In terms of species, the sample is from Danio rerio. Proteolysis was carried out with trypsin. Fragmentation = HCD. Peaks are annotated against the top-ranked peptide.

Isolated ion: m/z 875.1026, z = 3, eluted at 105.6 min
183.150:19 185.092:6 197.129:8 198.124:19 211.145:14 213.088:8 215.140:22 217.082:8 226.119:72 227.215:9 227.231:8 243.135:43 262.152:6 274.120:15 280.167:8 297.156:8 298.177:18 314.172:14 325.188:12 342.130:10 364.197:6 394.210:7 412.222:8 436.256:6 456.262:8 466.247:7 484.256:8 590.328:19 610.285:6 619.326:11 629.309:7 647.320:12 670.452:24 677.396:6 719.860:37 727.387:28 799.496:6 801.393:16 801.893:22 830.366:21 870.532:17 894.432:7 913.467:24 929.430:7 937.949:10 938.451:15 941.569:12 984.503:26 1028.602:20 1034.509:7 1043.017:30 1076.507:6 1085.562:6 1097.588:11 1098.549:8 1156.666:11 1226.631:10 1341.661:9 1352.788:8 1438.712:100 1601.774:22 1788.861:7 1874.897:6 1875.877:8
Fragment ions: 262.15: y2, 590.33: y5, 727.39: y6, 364.20: y6++, 913.47: y7, 984.50: y8, 1097.59: y9, 1226.63: y10, 1341.66: y11, 1438.71: y12, 719.86: y12++, 1601.77: y13, 801.39: y13++, 894.43: y14++, 1874.90: y15, 937.95: y15++, 1043.02: y17++, 243.14: b2, 314.17: b3, 929.43: y15-NH3++, 1034.51: y17-NH3++, 215.14: a2, 183.15: PL-CO internal, 185.09: PD-CO internal, 198.12: PQ-CO internal, 211.15: PL internal, 213.09: PD internal, 226.12: PQ internal, 274.12: SW internal, 280.17: PLS-H2O internal, 297.16: APQ internal, 298.18: PLS internal, 342.13: PDE internal, 394.21: APQP internal, 436.26: PQPL internal, 484.26: PLSW internal, 647.32: PLSWY internal, 801.89: y13++ M+1, 938.45: y15++ M+1
Candidates:
* IEAPQPLSWYPDELAWHTNLSR [0.99]
Elemental formula: C121H175N31O35
Calculated monoisotopic mass: 2622.2867 Da
Precursor error: -0.3 ppm
Intensity explained: 75%
Organism: Danio rerio
Neutral mass: 2622.286 Da
Stretches of unproven order: I1-E2, P4-Q5, P6-L7, T18-L20, S21-R22